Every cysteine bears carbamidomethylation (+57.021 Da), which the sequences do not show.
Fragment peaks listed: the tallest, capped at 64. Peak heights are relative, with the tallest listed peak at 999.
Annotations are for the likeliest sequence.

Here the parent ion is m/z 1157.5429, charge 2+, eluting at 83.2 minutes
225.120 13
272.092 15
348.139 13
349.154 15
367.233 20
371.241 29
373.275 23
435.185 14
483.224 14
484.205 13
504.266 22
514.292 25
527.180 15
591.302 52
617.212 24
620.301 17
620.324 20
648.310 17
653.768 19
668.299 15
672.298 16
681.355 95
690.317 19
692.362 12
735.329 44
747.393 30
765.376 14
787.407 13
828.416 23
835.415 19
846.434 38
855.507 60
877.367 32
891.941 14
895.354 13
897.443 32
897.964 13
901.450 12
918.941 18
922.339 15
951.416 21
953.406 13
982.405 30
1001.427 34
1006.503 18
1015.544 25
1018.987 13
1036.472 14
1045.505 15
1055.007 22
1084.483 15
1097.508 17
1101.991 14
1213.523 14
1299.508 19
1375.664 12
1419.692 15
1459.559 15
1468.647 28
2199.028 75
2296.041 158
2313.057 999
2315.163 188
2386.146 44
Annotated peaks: y3 at 373.275, y7 at 855.507, y8 at 1015.544, y12 at 1419.692, y16++ at 918.941, b3 at 349.154, b6 at 648.310, b7 at 735.329, b8 at 895.354, b9 at 982.405, b12 at 1299.508, b13 at 1459.559, b8-H2O at 877.367, a6 at 620.301
Proposed peptide: SNFEGLSCSSTECPWQALLK, 0.90
Modifications: only the fixed ones | Chemical formula: C99H152N26O34S2 | Calculated monoisotopic mass: 2313.0406 Da | Error: +13.3 ppm | Explained intensity: 12% | Bonds covered: 9 of 19 | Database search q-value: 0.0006 | From protein: Protein Z, vitamin K-dependent plasma glycoprotein a (proza, A0A8C9XU41) | Location: 195-214 | Neutral mass: 2313.071 Da
Another precursor seems to contribute: ELGITNAFADNADFSGVSDEIK, 2+, precursor 1157.05. Ions: y4 at 504.266, b5 at 514.292, y5 at 591.302, y7 at 747.393, b8 at 846.434

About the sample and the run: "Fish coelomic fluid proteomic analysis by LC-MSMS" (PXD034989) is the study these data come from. Enzymatic digestion was performed using trypsin. What were the spectra measured on? timsTOF Pro.